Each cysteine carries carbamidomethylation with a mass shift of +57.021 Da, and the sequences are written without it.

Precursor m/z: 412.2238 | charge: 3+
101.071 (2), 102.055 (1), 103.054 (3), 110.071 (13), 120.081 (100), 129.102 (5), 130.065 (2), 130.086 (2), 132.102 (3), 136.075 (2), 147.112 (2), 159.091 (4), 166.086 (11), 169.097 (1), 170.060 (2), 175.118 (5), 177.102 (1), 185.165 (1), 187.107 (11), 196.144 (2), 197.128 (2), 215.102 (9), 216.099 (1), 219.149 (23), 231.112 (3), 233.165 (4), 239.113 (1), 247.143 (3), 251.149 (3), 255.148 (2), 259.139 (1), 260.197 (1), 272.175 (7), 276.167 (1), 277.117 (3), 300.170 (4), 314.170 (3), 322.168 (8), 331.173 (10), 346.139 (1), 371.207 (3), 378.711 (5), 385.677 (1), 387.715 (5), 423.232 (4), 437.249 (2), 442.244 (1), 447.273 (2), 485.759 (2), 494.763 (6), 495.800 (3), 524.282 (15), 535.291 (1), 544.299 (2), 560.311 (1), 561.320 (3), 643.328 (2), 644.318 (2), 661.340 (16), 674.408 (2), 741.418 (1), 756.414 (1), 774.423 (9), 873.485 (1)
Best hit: FVDVLHTFTR
Probability: 99%
Not ruled out: none in contention
Calculated monoisotopic mass: 1233.6506 Da | Error: -0.8 ppm | Species: Homo sapiens | Neutral mass: 1233.650 Da
Peak labels: 110.071 immonium H | 120.081 immonium F | 175.118 y1 | 187.107 internal-VD-CO | 215.102 internal-VD | 219.149 a2 | 239.113 internal-HT | 247.143 b2 | 251.149 internal-LH | 259.139 y2-NH3 | 276.167 y2 | 314.170 internal-VDV | 322.168 y5-H2O^2 | 331.173 y5^2 | 378.711 y6-H2O^2 | 387.715 y6^2 | 423.232 y3 | 437.249 y7^2 | 485.759 y8-H2O^2 | 494.763 y8^2 | 524.282 y4 | 535.291 y9-H2O^2 | 544.299 y9^2 | 643.328 y5-H2O | 644.318 y5-NH3 | 661.340 y5 | 756.414 y6-H2O | 774.423 y6 | 873.485 y7

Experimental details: Species: Homo sapiens. Experimental condition: material: ejaculated spermatozoa. Dissociation method: HCD.